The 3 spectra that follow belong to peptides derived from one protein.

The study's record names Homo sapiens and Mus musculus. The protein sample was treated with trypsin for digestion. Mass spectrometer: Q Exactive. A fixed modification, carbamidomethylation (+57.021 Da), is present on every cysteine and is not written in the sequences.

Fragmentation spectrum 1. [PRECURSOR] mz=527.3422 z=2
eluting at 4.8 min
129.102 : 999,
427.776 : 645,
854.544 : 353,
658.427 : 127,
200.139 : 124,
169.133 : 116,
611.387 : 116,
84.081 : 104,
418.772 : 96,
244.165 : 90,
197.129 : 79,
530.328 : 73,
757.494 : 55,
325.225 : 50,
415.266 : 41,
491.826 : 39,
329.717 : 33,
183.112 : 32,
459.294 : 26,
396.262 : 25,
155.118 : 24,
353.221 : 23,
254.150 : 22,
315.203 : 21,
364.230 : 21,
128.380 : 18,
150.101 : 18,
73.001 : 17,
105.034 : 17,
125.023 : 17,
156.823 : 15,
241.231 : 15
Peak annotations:
* 244.165 = y2+
* 459.294 = y4+
* 530.328 = y5+
* 658.427 = y6+
* 329.717 = y6++
* 757.494 = y7+
* 854.544 = y8+
* 427.776 = y8++
* 491.826 = y9++
* 200.139 = b2+
* 396.262 = b4+
* 129.102 = y1-H2O+
* 418.772 = y8-H2O++
* 183.112 = b2-NH3+
* 169.133 = internal PV-CO
* 197.129 = internal PV
* 325.225 = internal KPV
* 415.266 = internal KASK
* 611.387 = internal PVKASK
* 84.081 = imm(K-NH3)
Peptide candidates: {"AKPVKASKPK": "high"}

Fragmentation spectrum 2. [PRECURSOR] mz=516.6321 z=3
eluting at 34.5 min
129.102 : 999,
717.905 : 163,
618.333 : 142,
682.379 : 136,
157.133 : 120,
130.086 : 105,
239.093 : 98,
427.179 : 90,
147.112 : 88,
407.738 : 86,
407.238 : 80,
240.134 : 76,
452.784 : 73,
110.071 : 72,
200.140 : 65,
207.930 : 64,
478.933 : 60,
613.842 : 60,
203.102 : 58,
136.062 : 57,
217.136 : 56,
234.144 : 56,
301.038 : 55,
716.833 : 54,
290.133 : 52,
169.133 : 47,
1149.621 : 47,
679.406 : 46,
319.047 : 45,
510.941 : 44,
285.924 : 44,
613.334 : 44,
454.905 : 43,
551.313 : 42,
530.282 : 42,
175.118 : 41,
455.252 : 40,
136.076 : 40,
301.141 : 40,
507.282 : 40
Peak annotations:
* 147.112 = y1+
* 551.313 = y5+
* 679.406 = y6+
* 452.784 = y8++
* 618.333 = y11++
* 682.379 = y12++
* 717.905 = y13++
* 478.933 = y13+++
* 129.102 = y1-H2O+
* 130.086 = y1-NH3+
* 157.133 = a2+
Peptide candidates: {"LAKSDEPKKSVAFK": "high"}

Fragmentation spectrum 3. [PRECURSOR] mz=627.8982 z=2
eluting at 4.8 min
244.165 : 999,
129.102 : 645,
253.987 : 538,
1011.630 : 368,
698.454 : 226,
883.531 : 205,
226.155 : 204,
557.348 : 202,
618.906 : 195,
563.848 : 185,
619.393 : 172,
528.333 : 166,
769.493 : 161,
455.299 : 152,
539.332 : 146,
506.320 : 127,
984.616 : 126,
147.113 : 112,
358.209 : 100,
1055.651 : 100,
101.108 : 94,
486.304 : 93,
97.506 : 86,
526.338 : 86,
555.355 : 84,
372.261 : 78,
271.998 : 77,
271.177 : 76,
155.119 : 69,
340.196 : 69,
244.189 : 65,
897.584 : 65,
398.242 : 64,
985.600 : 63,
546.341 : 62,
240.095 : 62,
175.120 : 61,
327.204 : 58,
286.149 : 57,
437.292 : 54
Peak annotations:
* 147.113 = y1+
* 244.165 = y2+
* 372.261 = y3+
* 698.454 = y6+
* 769.493 = y7+
* 897.584 = y8+
* 984.616 = y9+
* 1055.651 = y10+
* 528.333 = y10++
* 563.848 = y11++
* 271.177 = b3+
* 358.209 = b4+
* 486.304 = b5+
* 557.348 = b6+
* 883.531 = b9+
* 1011.630 = b10+
* 506.320 = b10++
* 129.102 = y1-H2O+
* 226.155 = y2-H2O+
* 340.196 = b4-H2O+
* 539.332 = b6-H2O+
* 546.341 = b11-NH3++
* 101.108 = a1+
* 619.393 = prec-NH3++
* 327.204 = internal PTK
* 398.242 = internal KAPT
* 455.299 = internal PTKK
Peptide candidates: {"KAASKAPTKKPK": "high"}

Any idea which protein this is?
Histone H1.0 (H1-0, P07305, Homo sapiens).

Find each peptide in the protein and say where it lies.
LAKSDEPKKSVAFK (95-108), KAASKAPTKKPK (128-139), AKPVKASKPK (165-174).

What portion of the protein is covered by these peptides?
Together they cover 36 out of 194 residues (19%).